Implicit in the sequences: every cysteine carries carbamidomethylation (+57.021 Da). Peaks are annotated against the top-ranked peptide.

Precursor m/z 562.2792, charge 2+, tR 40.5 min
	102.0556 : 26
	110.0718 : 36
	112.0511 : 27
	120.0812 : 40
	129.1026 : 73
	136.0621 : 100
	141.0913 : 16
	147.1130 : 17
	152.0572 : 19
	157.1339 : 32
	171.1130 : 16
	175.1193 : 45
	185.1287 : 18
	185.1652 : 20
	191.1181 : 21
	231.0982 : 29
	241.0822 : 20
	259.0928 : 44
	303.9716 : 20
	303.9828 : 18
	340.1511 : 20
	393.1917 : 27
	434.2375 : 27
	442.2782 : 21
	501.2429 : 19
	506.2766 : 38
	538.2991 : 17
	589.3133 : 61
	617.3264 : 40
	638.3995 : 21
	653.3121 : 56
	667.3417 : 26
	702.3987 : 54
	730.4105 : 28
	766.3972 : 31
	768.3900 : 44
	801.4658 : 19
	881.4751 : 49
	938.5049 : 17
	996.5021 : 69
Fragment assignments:
175.1193: y1
393.1917: y3
506.2766: y4
653.3121: y5
766.3972: y6
259.0928: b2
442.2782: y4-CH4SO
589.3133: y5-CH4SO
702.3987: y6-CH4SO
801.4658: y7-CH4SO
241.0822: b2-H2O
340.1511: b3-H2O
102.0556: a1
231.0982: a2
Sequence: EEVLM[+15.9949]LM[+15.9949]AR - almost certain
Modifications: oxidation on M5 and oxidation on M7
Chemical formula: C46H82N12O16S2
Monoisotopic mass: 1122.5413 Da
Backbone bonds with an ion: 6 of 8
Species: Mus musculus

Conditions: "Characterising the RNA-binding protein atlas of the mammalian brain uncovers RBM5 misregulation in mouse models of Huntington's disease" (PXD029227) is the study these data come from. In terms of species, the sample is from Mus musculus. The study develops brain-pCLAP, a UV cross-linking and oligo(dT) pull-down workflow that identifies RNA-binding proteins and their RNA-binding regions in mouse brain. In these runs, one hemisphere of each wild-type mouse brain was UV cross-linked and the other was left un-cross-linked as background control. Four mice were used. Recorded for this sample: material: brain hemisphere dissociated cells; genotype: wild type (R6/2 littermate); treatment: UV cross-linked (254 nm); extract: oligo(dT) pull-down of RNA-bound peptides; method: Q Exactive HF, C18 nanoLC, DDA. Proteolysis was carried out with trypsin. Fragmentation: HCD.